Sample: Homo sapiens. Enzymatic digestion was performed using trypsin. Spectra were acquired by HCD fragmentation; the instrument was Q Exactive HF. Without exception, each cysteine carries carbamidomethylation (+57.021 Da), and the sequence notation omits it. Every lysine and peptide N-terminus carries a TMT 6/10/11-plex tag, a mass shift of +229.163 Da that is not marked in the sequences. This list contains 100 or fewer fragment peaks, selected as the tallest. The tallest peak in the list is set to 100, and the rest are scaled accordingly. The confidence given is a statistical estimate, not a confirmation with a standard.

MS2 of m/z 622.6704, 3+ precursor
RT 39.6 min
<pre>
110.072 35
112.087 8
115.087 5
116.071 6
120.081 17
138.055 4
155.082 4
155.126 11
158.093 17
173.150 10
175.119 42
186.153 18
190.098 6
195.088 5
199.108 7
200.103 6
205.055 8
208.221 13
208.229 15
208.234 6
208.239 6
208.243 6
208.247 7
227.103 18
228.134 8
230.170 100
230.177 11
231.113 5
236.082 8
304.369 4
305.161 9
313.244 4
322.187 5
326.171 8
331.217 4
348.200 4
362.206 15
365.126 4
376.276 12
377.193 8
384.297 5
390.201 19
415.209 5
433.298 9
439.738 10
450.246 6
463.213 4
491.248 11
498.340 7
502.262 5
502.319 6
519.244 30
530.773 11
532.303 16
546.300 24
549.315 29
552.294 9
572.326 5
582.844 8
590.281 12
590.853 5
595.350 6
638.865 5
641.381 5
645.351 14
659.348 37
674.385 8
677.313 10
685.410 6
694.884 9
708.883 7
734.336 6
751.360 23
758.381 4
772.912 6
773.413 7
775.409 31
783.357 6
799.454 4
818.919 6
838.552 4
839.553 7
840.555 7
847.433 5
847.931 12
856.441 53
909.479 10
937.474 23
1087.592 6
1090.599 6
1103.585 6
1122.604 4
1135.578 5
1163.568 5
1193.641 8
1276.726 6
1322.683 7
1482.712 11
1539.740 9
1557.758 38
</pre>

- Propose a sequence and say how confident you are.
  CEASGKPEVQFR - 0.99

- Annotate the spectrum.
  112.087 (immonium R-NH3), 120.081 (immonium F), 158.093 (y1-NH3), 175.119 (y1), 230.170 (intact tag), 305.161 (y2-NH3), 322.187 (y2), 326.171 (internal-PEV), 362.206 (a1), 390.201 (b1), 450.246 (y3), 491.248 (a2), 502.319 (internal-SGK), 519.244 (b2), 546.300 (b6++), 549.315 (y4), 590.281 (b3), 595.350 (y8++), 638.865 (y9++), 641.381 (internal-GKPE), 659.348 (b8++), 674.385 (y10++), 677.313 (b4), 708.883 (b9++), 734.336 (b5), 758.381 (y6-NH3), 772.912 (b10++), 773.413 (b10++ isotope), 775.409 (y6), 1276.726 (y9)

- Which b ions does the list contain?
  b1, b2, b3, b4, b5, b6, b8, b9 and b10.